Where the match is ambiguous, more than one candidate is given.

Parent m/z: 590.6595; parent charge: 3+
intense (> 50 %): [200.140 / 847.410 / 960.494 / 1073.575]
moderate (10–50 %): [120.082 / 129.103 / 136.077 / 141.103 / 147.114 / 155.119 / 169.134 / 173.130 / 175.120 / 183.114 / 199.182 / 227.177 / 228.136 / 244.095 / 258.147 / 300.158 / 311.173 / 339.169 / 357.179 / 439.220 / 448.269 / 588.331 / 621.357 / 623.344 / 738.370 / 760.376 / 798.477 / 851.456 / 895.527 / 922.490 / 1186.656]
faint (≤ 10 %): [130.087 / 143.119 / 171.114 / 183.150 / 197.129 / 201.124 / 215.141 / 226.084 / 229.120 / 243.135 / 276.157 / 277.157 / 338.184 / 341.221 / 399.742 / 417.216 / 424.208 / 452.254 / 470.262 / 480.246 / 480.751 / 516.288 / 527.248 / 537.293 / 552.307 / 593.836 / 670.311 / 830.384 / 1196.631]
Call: NIENIIILSGDHLYR (prob. 0.70) / NIENILILSGDHLYR (prob. 0.25)
Leucine and isoleucine cannot be told apart here.
Observed mass: 1768.957 Da
Assigned peaks (top candidate): 136.077 imm. Y, 173.130 internal LS-CO, 175.120 y1, 183.114 internal LS-H2O, 199.182 internal II-CO, 200.140 a2, 201.124 internal LS, 215.141 internal IE-CO, 226.084 internal EN-H2O, 227.177 internal II, 228.136 b2, 243.135 internal IE, 244.095 internal EN, 258.147 internal LSG, 277.157 internal LY, 338.184 y2, 339.169 b3-H2O, 341.221 internal NII, 357.179 b3, 424.208 y7 2+, 470.262 internal IENI, 480.751 y8 2+, 537.293 y9 2+, 588.331 y4, 593.836 y10 2+, 760.376 y6, 830.384 y7-NH3, 847.410 y7, 960.494 y8, 1073.575 y9, 1186.656 y10

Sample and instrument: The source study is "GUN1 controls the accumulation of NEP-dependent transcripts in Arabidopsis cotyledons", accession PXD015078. In terms of species, the sample is from Arabidopsis thaliana. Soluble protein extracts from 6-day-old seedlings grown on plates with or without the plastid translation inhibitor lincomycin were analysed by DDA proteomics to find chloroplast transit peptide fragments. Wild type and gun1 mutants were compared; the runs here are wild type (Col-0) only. Experimental condition: strain: Col-0; genotype: wild type; material: seedlings (cotyledons); treatment: none (no lincomycin); time: 6 days after sowing; extract: soluble protein fraction. Proteolysis: trypsin. Source instrument: Q Exactive.